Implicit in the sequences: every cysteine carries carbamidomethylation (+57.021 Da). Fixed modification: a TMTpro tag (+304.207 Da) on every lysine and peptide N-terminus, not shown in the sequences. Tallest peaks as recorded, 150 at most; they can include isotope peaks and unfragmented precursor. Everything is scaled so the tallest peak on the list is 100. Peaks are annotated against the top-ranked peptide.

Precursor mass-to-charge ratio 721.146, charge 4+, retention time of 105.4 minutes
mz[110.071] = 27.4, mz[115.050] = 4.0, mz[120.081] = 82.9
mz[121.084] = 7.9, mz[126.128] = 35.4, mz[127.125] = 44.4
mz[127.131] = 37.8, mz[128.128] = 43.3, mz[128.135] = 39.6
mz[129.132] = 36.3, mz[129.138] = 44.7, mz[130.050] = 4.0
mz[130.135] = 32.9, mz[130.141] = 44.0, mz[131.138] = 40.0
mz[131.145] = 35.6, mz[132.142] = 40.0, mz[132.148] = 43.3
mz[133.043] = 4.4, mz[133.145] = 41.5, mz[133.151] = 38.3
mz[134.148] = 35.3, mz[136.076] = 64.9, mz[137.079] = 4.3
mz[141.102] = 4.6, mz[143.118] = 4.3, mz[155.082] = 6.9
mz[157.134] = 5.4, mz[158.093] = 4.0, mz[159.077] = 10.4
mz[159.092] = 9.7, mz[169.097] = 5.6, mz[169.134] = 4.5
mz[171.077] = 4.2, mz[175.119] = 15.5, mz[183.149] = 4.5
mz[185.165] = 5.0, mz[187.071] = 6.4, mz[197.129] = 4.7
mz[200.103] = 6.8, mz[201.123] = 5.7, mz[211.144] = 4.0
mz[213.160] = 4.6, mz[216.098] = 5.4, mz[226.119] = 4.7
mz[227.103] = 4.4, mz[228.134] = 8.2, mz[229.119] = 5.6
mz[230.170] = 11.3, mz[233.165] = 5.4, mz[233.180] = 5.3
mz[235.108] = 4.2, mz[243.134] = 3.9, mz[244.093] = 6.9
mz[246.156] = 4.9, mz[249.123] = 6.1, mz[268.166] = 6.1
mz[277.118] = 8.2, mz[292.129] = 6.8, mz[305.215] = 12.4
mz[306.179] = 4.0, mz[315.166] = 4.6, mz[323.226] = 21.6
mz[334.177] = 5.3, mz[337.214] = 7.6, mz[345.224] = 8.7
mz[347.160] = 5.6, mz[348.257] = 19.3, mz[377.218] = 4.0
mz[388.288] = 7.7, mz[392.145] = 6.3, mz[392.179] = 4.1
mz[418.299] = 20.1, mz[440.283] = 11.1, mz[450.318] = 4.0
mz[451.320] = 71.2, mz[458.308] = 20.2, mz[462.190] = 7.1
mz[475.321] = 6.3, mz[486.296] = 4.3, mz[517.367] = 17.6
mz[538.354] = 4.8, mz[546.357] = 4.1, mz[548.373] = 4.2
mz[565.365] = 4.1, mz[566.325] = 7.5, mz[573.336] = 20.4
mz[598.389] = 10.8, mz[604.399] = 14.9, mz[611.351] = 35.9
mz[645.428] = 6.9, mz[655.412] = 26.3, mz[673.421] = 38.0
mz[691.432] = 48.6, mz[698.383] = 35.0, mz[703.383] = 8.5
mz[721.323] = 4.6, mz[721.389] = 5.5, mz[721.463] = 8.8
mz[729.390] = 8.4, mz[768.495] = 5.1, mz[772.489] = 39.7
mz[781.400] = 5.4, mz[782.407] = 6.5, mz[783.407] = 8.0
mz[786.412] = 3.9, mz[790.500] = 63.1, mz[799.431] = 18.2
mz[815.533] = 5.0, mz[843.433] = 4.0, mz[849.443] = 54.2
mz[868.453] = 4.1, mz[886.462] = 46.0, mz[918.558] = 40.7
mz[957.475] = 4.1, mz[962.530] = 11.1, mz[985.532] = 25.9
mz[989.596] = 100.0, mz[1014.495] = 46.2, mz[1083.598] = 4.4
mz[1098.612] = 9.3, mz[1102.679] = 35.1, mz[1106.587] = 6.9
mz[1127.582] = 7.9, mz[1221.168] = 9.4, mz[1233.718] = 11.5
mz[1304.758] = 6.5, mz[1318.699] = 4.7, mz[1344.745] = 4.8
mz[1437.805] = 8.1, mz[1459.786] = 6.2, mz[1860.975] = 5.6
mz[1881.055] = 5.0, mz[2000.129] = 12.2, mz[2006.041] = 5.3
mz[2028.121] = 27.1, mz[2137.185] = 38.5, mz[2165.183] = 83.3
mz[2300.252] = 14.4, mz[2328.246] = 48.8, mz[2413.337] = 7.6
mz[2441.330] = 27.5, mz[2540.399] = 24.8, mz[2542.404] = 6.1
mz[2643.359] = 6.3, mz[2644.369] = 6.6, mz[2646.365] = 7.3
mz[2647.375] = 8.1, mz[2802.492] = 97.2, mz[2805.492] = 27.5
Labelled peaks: 451.32 = y1 +K; 611.35 = y2 +C; 306.18 = y2^2; 698.38 = y3 +S; 799.43 = y4 +T; 886.46 = y5 +S; 985.53 = y6 +V; 1098.61 = y7 +I; 1318.70 = y9 +GY; 418.30 = b1 +L; 517.37 = b2 +V; 604.40 = b3 +S; 691.43 = b4 +S; 790.50 = b5 +V; 918.56 = b6 +Q; 989.60 = b7 +A; 1102.68 = b8 +I; 1233.72 = b9 +M; 1304.76 = b10 +A; 782.41 = y4-NH3; 868.45 = y5-H2O; 673.42 = b4-H2O; 772.49 = b5-H2O; 292.13 = internal-AGY; 315.17 = internal-SVQ; 334.18 = internal-GYI; 133.04 = imm. C(cam); 136.08 = imm. Y; 305.22 = whole tag; 126.13 = reporter; 127.13 = reporter; 127.13 = reporter; 128.13 = reporter; 128.14 = reporter; 129.13 = reporter; 129.14 = reporter; 130.14 = reporter; 130.14 = reporter; 131.14 = reporter; 131.15 = reporter; 132.14 = reporter; 132.15 = reporter; 133.15 = reporter; 133.15 = reporter; 134.15 = reporter; 137.08 = imm. Y isotope
ID: LVSSVQAIMASTAGYIVSTSCK
Estimated confidence: almost certain, 99%
Modified residues: only the fixed ones | Molecular formula: C113[13C]14H215N27[15N]4O39S2 | Explained intensity: 53% | Bonds covered: 18 of 21 | Protein match: TLC domain containing 3B (Tlcd3b, B1WBX0) | Protein positions: 55-76 | Protein's organism: Rattus norvegicus | Stretches of unproven order: S11-A13, G14-Y15

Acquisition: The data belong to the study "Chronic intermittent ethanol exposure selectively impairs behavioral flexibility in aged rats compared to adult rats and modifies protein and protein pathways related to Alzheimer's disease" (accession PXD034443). Sample origin: Rattus norvegicus. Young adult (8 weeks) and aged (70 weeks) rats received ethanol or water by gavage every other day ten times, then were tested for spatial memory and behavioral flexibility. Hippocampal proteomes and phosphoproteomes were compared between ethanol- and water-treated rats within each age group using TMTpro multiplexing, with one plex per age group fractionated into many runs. Experimental condition: material: hippocampus; time: young adult (8 weeks old at start); tmt mix: ethanol gavage and water gavage rats; fraction: 12. The protease used was trypsin. Data acquired on Q Exactive HF.